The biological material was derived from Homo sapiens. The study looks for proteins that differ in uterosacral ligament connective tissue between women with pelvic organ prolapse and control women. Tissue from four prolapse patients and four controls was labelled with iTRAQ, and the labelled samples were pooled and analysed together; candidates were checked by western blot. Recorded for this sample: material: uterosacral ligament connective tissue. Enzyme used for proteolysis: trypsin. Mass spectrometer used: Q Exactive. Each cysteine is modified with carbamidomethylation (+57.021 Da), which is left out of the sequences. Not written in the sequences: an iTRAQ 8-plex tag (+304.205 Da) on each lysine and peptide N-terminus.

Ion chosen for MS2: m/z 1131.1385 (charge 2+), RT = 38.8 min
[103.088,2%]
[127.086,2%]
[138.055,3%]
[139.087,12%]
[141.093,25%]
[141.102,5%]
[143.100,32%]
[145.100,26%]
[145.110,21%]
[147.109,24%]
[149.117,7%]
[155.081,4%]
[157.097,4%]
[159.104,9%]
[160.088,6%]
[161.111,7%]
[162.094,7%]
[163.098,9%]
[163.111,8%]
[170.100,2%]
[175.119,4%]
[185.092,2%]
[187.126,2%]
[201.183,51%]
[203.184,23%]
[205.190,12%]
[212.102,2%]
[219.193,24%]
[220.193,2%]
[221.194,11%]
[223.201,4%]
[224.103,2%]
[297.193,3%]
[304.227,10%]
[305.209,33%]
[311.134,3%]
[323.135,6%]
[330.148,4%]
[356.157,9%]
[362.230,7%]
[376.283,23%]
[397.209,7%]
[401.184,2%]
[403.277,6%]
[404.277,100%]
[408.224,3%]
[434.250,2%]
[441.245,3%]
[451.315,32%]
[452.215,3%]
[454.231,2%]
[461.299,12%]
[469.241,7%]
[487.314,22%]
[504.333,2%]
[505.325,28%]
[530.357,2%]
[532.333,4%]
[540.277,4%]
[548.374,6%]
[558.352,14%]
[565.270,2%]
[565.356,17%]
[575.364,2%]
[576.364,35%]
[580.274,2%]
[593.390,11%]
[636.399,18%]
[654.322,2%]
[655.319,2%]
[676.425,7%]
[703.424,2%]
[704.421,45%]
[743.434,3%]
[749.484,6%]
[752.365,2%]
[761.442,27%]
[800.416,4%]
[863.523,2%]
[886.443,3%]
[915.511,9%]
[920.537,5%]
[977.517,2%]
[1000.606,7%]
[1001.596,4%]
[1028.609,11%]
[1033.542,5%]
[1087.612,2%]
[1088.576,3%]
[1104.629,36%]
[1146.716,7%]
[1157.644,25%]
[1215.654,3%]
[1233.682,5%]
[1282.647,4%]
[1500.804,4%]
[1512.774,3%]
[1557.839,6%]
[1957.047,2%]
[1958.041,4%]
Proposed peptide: VTAQGPGLEPSGNIANK, very strong, 99%
Intensity explained: 55%
Bond coverage: 14 of 16
Taxon: Homo sapiens
Order not fixed by the main ion series: P6-G7, P10-S11
What each peak is: 127.09 internal GP-CO, 155.08 internal GP, 157.10 internal PS-CO, 185.09 internal PS, 212.10 internal GPG, 305.21 intact tag, 356.16 internal PSGN, 376.28 a1, 397.21 internal PGLE, 404.28 b1, 451.32 y1, 469.24 internal PSGNI, 487.31 b2-H2O, 505.33 b2, 540.28 internal PSGNIA, 548.37 a3, 558.35 b3-H2O, 565.36 y2, 576.36 b3, 636.40 y3, 676.43 a4, 704.42 b4, 743.43 b5-H2O, 749.48 y4, 761.44 b5, 863.52 y5, 915.51 b7, 920.54 y6, 1000.61 a8, 1028.61 b8, 1087.61 y8-NH3, 1104.63 y8, 1157.64 b9, 1215.65 y9-H2O, 1233.68 y9, 1500.80 y12, 1512.77 b13, 1557.84 y13